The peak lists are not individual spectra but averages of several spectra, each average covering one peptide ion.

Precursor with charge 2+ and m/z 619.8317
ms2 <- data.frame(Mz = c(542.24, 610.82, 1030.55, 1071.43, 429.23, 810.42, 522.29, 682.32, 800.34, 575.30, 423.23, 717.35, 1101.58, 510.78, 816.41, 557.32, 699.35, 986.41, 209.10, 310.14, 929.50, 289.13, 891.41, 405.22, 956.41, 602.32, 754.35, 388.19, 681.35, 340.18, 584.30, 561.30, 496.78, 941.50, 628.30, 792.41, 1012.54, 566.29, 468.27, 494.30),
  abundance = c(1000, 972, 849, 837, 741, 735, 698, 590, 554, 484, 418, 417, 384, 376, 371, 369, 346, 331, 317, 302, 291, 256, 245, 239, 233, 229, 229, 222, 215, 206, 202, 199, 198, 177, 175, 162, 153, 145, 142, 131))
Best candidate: HATIVC(cam)KPLEA
Est. probability: 99%
Alternative assignments: none in contention
Mods: carbamidomethylation on C6
Bond coverage: 9 of 10
Residues whose order the peaks leave open: P8-L9
Marked peaks:
m/z 429.23: y4
m/z 557.32: y5
m/z 717.35: y6
m/z 816.41: y7
m/z 929.50: y8
m/z 1030.55: y9
m/z 1101.58: y10
m/z 209.10: b2
m/z 310.14: b3
m/z 423.23: b4
m/z 522.29: b5
m/z 682.32: b6
m/z 810.42: b7
m/z 510.78: b9^2
m/z 575.30: b10^2
m/z 1012.54: y9-H2O
m/z 405.22: b4-H2O
m/z 792.41: b7-H2O
m/z 566.29: b10-H2O^2
m/z 494.30: a5
m/z 610.82: parent-H2O^2
m/z 289.13: int. C(cam)K
m/z 340.18: int. PLE
m/z 388.19: int. VC(cam)K
m/z 468.27: int. KPLE

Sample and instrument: The sample was sourced from Zea mays. Precursor fragmentation: CID.